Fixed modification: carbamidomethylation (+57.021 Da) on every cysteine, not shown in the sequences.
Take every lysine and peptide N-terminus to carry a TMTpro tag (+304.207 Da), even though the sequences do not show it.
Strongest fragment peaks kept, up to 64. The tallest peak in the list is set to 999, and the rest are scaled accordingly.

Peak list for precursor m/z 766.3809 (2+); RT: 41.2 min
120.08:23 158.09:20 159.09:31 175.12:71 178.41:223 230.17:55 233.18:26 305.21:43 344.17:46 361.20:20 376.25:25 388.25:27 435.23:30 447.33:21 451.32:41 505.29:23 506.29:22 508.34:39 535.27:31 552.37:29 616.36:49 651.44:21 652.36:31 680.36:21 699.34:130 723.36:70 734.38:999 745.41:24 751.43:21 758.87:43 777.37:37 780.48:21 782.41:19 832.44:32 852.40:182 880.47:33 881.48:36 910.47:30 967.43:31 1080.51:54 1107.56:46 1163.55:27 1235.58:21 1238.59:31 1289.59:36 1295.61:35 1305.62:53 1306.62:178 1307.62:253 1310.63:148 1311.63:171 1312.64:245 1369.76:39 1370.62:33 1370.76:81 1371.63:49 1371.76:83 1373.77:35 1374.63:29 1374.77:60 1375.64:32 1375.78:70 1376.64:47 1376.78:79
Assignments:
120.08,imm(F)
158.09,y1-NH3
159.09,imm(W)
175.12,y1
305.21,whole tag
344.17,y2-NH3
361.20,y2
616.36,b3-CH4SO
652.36,a3
680.36,b3
723.36,y5
734.38,precursor-CH4SO 2+
745.41,b4-CH4SO
832.44,b5-CH4SO
852.40,y6
967.43,y7
1080.51,y8
1107.56,b7-CH4SO
Sequence: M(ox)LDESFQWR (probable)
PTMs: oxidation on M1
Elemental formula: C62[13C]7H103N15[15N]2O20S
Calculated monoisotopic mass: 1530.7462 Da
Matched intensity: 39%
Backbone bonds with an ion: 6 of 8
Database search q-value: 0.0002
Source protein: Motile sperm domain-containing protein 2 (MOSPD2, Q8NHP6)
Position in protein: 64-72
Species: Homo sapiens
Neutral mass: 1530.747 Da
Order taken from the database: S5-Q7

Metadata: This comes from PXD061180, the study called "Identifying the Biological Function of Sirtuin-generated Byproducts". This sample is of Homo sapiens origin. Sample conditions: strain: HCT116; material: cell lysate; extract: soluble fraction after 48-58 °C heat gradient; multiplexed treatments: water control, O-acetyl-ADP-ribose, ADP-ribose, nicotinamide, NAD, AMP (1 mM each). Digestion was done with trypsin. Spectra were recorded on Orbitrap Fusion Lumos using HCD fragmentation.